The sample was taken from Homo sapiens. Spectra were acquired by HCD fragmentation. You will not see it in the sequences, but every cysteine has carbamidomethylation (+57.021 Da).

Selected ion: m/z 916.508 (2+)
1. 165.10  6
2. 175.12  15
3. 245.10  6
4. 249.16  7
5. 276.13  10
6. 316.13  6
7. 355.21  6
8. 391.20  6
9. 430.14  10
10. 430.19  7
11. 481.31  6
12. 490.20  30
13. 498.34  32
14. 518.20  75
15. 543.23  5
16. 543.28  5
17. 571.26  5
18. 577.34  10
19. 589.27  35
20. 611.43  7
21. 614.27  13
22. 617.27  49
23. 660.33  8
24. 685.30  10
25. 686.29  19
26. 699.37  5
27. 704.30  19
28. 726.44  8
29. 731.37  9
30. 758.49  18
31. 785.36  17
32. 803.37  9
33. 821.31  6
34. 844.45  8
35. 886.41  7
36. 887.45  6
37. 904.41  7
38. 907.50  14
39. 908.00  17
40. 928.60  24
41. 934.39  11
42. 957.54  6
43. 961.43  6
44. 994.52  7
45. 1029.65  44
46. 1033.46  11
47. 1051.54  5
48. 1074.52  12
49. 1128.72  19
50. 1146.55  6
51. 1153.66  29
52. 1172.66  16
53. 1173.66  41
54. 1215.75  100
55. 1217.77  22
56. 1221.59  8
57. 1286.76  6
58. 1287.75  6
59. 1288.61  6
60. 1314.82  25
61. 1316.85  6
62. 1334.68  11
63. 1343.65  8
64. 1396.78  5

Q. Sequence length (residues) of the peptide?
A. Length: 17 residues.

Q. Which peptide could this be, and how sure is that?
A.
  (-17.03)-QPGDHVSVTGIFLPILR (confident)

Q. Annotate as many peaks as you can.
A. [(1215.75, "y11"), (518.20, "b5"), (617.27, "b6"), (1029.65, "y9"), (589.27, "a6"), (498.34, "y4"), (490.20, "a5"), (1314.82, "y12"), (928.60, "y8"), (686.29, "b7-H2O"), (1128.72, "y10"), (704.30, "b7"), (758.49, "y6"), (908.00, "parent-NH3++"), (785.36, "b8-H2O"), (175.12, "y1"), (907.50, "parent-H2O++"), (1074.52, "b11"), (1334.68, "b13"), (803.37, "b8"), (1221.59, "b12"), (726.44, "y13++"), (904.41, "b9"), (611.43, "y5"), (886.41, "b9-H2O"), (961.43, "b10"), (481.31, "y4-NH3")]

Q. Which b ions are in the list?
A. b5, b6, b7, b8, b9, b10, b11, b12 and b13.

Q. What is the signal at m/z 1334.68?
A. At m/z 1334.68: b13, corresponding to the first 13 residues (QPGDHVSVTGIFL), charge 1+.

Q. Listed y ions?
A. y1, y4, y5, y6, y8, y9, y10, y11, y12 and y13.

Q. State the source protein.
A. DNA replication licensing factor MCM7 (MCM7, P33993), residues 266 to 282.